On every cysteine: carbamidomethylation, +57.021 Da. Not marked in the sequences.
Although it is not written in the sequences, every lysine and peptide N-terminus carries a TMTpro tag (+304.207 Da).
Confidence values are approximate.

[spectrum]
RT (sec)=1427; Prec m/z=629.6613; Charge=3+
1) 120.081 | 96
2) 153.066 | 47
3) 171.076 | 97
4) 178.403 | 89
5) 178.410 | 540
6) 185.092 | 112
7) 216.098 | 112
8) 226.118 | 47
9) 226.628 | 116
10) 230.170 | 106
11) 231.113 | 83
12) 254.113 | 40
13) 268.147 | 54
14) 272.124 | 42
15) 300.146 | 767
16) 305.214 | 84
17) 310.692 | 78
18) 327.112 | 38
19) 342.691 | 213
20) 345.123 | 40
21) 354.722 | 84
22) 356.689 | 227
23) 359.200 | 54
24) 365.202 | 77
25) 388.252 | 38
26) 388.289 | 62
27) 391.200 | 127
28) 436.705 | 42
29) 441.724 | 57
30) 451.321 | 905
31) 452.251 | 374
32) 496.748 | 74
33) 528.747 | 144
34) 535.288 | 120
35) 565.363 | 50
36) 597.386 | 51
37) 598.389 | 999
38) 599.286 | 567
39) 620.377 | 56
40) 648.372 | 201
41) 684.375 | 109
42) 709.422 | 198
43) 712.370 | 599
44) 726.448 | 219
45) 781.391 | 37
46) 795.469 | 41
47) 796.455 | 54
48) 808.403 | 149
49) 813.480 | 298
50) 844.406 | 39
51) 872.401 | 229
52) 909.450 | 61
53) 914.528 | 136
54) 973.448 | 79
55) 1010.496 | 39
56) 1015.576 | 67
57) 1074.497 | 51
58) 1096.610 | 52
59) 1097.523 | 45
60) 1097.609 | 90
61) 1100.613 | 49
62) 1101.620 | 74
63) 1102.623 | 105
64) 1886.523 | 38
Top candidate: M[+15.9949]M[+15.9949]LCTTSQFK (confidence 99%)
Mass error: +1.3 ppm
Intensity explained: 58%
Bonds covered: 9 of 9
Organism: Homo sapiens
Residues the ladder does not order: none
Fragment matches: 598.389 y2, 451.321 y1, 712.370 b3, 599.286 b2, 452.251 b1, 813.480 y4, 872.401 b4, 726.448 y3, 648.372 b3-CH4SO, 709.422 y3-NH3, 808.403 b4-CH4SO, 914.528 y5, 535.288 b2-CH4SO, 216.098 internal SQ, 684.375 a3, 120.081 imm(F), 305.214 cleaved tag, 973.448 b5, 1015.576 y6, 909.450 b5-CH4SO, 796.455 y4-NH3, 1074.497 b6, 795.469 y4-H2O, 1010.496 b6-CH4SO, 844.406 a4

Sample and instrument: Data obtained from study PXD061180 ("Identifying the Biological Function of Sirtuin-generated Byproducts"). The sample material stems from Homo sapiens. Sample details: strain: HCT116; material: cell lysate; extract: soluble fraction after 48-58 °C heat gradient; multiplexed treatments: water control, O-acetyl-ADP-ribose, ADP-ribose, nicotinamide, NAD, AMP (1 mM each). Digestion enzyme: trypsin. Instrument: Orbitrap Fusion Lumos, HCD.